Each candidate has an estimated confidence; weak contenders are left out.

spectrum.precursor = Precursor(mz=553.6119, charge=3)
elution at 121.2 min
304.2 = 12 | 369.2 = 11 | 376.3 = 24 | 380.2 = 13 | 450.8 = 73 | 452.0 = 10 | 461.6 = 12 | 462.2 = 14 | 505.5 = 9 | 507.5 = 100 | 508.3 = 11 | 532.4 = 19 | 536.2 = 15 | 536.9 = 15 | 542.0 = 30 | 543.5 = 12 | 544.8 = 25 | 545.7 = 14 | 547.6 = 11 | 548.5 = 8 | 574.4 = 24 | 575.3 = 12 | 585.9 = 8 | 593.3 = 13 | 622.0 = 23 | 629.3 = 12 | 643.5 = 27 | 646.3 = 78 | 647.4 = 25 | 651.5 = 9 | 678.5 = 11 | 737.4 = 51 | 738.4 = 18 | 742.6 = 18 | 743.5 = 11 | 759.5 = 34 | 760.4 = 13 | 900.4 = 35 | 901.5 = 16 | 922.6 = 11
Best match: (tmt)-DSAAYYLNDLER
Posterior probability: 99%
Elemental formula: C70[13C]4H112N17[15N]O25 | Bonds covered: 7 of 11 | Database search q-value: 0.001 | Protein: Guanine nucleotide-binding protein G(i) subunit alpha-2 (GNAI2, P04899) | Protein's organism: Homo sapiens | Measured neutral mass: 1657.814 Da | Termini: one end was not made by the enzyme | Residues whose order the peaks leave open: D1-A4, E11-R12
Explained peaks: 507.5 b7++ | 646.3 y5 | 450.8 b6++ | 737.4 b5 | 900.4 b6 | 759.5 y6 | 647.4 y5 M+1 | 574.4 b4 | 622.0 b9++ | 532.4 y4 | 738.4 b5 M+1 | 901.5 b6 M+1 | 380.2 y6++ | 760.4 y6 M+1 | 575.3 b4 M+1 | 543.5 y8++ | 629.3 y5-NH3 | 304.2 y2 | 922.6 y7 | 678.5 b10++ | 547.6 p-H2O+++

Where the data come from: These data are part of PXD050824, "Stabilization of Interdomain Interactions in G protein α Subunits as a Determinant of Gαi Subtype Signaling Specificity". This one is from Homo sapiens. Peptides were generated by digestion with trypsin. Peptides were fragmented with CID and the spectra were recorded on Orbitrap Fusion. Fragments were measured at unit resolution, so match them within 0.5 m/z.